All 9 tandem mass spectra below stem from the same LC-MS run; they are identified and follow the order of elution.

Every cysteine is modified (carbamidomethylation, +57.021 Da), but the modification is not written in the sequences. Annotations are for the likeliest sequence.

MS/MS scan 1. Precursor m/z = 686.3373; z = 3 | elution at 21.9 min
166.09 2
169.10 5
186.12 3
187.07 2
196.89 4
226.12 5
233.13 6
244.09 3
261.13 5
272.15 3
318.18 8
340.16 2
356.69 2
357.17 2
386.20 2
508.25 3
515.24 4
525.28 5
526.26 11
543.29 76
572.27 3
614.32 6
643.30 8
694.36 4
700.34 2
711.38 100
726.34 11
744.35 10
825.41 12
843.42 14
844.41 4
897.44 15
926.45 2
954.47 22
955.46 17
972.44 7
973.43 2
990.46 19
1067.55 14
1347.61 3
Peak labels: y3 (318.18); y5 (543.29); y5++ (272.15); y6 (614.32); y7 (711.38); y9 (897.44); y10 (954.47); y11 (1067.55); b4 (386.20); b5 (515.24); b6 (572.27); b7 (643.30); b8 (744.35); b9 (843.42); b10 (990.46); y2-H2O (186.12); y5-NH3 (526.26); y7-NH3 (694.36); y11-H2O++ (525.28); b8-H2O (726.34); b9-H2O (825.41); b10-CH4SO (926.45); b10-H2O (972.44); b10-NH3 (973.43); int. PA (169.10); int. EG (187.07); int. PQ (226.12); int. M(ox)L-CO (233.13); int. GGE (244.09); int. M(ox)L (261.13); int. PQN (340.16); int. LGGE (357.17); int. PAPQN (508.25)
Suggested sequence: AGKEEGATVM(ox)LGGEPAPQNGK (confidence 99%)
Modified residues: oxidation on M10
Intensity explained: 92%

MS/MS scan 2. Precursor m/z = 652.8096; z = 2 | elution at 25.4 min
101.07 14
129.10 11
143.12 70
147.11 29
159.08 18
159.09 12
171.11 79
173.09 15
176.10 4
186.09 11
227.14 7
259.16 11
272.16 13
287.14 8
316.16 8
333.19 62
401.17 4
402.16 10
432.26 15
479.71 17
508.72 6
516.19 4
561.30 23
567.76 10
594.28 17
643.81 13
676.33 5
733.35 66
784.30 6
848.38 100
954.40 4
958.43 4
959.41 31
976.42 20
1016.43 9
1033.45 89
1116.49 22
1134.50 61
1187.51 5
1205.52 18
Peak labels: y1 (147.11); y2 (333.19); y3 (432.26); y4 (561.30); y5 (676.33); y6 (733.35); y7 (848.38); y8 (976.42); y9 (1033.45); y10 (1134.50); y10++ (567.76); y11 (1205.52); b2 (171.11); b3 (272.16); y1-H2O (129.10); y2-NH3 (316.16); y8-H2O (958.43); y8-NH3 (959.41); y8-H2O++ (479.71); y9-NH3 (1016.43); y9-NH3++ (508.72); y10-H2O (1116.49); y11-H2O++ (594.28); a2 (143.12); p-H2O++ (643.81); int. TG (159.08); int. AT (173.09); int. GQ (186.09); int. TGQ (287.14); int. TGQD (402.16); Imm-Q (101.07); Imm-W (159.09)
Suggested sequence: VATGQDGDEVWK (confidence 99%)
Modified residues: none
Intensity explained: 95%

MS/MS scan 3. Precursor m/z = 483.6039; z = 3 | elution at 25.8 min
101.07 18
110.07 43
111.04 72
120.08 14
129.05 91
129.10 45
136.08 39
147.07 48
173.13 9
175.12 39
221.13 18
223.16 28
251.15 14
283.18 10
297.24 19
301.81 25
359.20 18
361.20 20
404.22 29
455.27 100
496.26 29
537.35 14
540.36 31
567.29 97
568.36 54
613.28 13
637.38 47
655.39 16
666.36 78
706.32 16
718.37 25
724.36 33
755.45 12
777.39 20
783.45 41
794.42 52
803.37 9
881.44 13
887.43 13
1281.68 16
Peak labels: y1 (175.12); y3 (404.22); y4 (567.29); y5 (666.36); y6 (794.42); y7 (881.44); b4 (455.27); b5 (568.36); b6 (655.39); b7 (783.45); y6-NH3 (777.39); b6-H2O (637.38); a5 (540.36); a7 (755.45); Imm-Q (101.07); Imm-Y (136.08)
Suggested sequence: RIANISQVYTQR (confidence 99%)
Modified residues: none
Intensity explained: 52%

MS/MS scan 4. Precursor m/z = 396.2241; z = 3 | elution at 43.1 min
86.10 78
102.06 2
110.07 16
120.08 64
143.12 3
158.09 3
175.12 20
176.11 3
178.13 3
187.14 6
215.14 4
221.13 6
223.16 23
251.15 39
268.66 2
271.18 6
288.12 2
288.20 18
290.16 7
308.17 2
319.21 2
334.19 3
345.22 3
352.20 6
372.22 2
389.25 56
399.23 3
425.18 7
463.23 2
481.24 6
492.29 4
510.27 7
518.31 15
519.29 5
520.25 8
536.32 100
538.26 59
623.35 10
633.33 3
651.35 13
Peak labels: y1 (175.12); y2 (288.20); y3 (389.25); y4 (536.32); y4++ (268.66); b2 (251.15); b3 (352.20); b4 (481.24); b5 (538.26); b6 (651.35); y1-NH3 (158.09); y2-NH3 (271.18); y3-NH3 (372.22); y4-H2O (518.31); y4-NH3 (519.29); b3-H2O (334.19); b4-H2O (463.23); b5-H2O (520.25); b6-H2O (633.33); a2 (223.16); a5 (510.27); a6 (623.35); int. IT-CO (187.14); int. IT (215.14); int. TEG (288.12); Imm-L/I (86.10); Imm-E (102.06); Imm-H (110.07); Imm-F (120.08)
Suggested sequence: HITEGIFTIR (confidence 99%)
Modified residues: none
Intensity explained: 93%

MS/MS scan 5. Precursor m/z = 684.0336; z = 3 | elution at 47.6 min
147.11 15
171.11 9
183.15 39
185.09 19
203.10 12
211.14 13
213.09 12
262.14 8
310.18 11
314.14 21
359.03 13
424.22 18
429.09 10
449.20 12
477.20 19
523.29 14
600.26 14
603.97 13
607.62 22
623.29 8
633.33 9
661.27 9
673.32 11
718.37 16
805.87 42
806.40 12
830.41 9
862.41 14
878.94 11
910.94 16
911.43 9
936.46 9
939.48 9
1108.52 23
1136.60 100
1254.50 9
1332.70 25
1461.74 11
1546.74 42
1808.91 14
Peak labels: y1 (147.11); y2 (262.14); y10 (1136.60); y12 (1332.70); y16 (1808.91); b6 (718.37); int. PTD (314.14); int. PTDY (477.20); int. PGEHLV (633.33); int. PTDYPV (673.32)
Suggested sequence: KIPTDYPVPGEHLVIEDK (confidence 90%)
Modified residues: none
Intensity explained: 34%

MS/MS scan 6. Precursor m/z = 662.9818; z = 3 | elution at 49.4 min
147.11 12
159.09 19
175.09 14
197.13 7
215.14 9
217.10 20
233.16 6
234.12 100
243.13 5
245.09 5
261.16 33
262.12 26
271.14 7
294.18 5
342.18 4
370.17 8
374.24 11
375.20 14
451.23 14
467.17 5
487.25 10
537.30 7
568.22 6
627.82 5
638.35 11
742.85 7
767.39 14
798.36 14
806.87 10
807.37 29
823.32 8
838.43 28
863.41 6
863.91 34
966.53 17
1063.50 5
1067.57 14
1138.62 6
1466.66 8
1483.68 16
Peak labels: y1 (147.11); y2 (261.16); y3 (374.24); y4 (537.30); y5 (638.35); y6 (767.39); y7 (838.43); y8 (966.53); y9 (1067.57); y10 (1138.62); y13 (1483.68); y14++ (806.87); y15++ (863.41); b2 (262.12); b3 (375.20); y13-NH3 (1466.66); y14-NH3++ (798.36); b2-NH3 (245.09); a2 (234.12); int. LE-CO (215.14); int. LE (243.13)
Suggested sequence: NFLEDDDATKAETYLNK (confidence 99%)
Modified residues: none
Intensity explained: 63%

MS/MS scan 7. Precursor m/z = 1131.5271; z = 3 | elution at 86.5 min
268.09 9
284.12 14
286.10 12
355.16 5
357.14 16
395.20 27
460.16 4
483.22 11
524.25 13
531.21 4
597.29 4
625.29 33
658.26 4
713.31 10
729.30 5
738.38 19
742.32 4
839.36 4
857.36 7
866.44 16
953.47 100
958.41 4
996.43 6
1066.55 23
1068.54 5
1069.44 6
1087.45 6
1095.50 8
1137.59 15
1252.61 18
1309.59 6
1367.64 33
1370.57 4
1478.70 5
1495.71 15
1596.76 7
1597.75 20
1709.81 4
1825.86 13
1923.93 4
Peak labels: y3 (395.20); y4 (524.25); y5 (625.29); y6 (738.38); y7 (866.44); y8 (953.47); y9 (1066.55); y10 (1137.59); y11 (1252.61); y12 (1367.64); y13 (1495.71); y14 (1596.76); y17 (1923.93); b7 (658.26); b8 (729.30); b9 (857.36); b10 (958.41); b11 (1087.45); b14 (1370.57); b3-H2O (286.10); b4-H2O (357.14); b9-H2O (839.36); b11-H2O (1069.44); int. PAD (284.12); int. APAD (355.16); int. TQDD (460.16); int. PADAQ (483.22)
Suggested sequence: DTSAPADAQTEGPEVVDLTQDDAISQITEGYR (confidence 99%)
Modified residues: none
Intensity explained: 82%

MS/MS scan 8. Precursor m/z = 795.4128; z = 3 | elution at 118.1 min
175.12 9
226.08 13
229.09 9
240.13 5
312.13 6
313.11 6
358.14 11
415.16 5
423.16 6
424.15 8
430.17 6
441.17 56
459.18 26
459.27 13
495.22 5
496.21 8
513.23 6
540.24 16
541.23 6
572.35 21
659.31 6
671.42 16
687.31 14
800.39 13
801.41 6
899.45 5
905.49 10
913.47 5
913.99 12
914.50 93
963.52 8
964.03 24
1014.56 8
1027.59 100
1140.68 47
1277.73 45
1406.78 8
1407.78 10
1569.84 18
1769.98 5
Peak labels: y1 (175.12); y4 (459.27); y5 (572.35); y6 (671.42); y8 (914.50); y9 (1027.59); y10 (1140.68); y11 (1277.73); y12 (1406.78); y13 (1569.84); y15 (1769.98); y16++ (913.99); y17++ (963.52); b3 (358.14); b4 (459.18); y16-NH3++ (905.49); b2-H2O (226.08); b4-H2O (441.17); b5-H2O (540.24); b5-NH3 (541.23); int. NN (229.09); int. YEH (430.17); y12 13C (1407.78)
Suggested sequence: (ac)-SNNTVGTVYEHIINEVINAVR (confidence 99%)
Modified residues: acetylation on the N-terminus
Intensity explained: 80%

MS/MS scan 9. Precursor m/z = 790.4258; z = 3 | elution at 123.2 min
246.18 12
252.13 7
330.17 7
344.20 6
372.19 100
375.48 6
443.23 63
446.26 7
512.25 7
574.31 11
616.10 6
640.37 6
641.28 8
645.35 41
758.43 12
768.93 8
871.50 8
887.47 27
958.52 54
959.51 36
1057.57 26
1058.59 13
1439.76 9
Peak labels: y2 (246.18); y4 (446.26); y5 (574.31); y6 (645.35); y7 (758.43); y8 (887.47); y9 (958.52); y10 (1057.57); b3 (372.19); b4 (443.23); b5-H2O (512.25); b6-H2O (641.28); a3 (344.20)
Suggested sequence: (pyro)-QFLASELASPATLVAELAQAEVK (confidence 90%)
Modified residues: cyclisation to pyroglutamate on the N-terminus
Intensity explained: 78%

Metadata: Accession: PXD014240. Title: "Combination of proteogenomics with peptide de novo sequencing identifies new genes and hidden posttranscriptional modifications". Sample species: Sordaria macrospora. Conditions of this sample: strain: R19027 (wild type); genotype: wild type; genome: PRJNA391581; material: mycelium; time: 7 days; medium: BMM liquid medium; method: trypsin digestion, pH 8. For digestion, trypsin was used.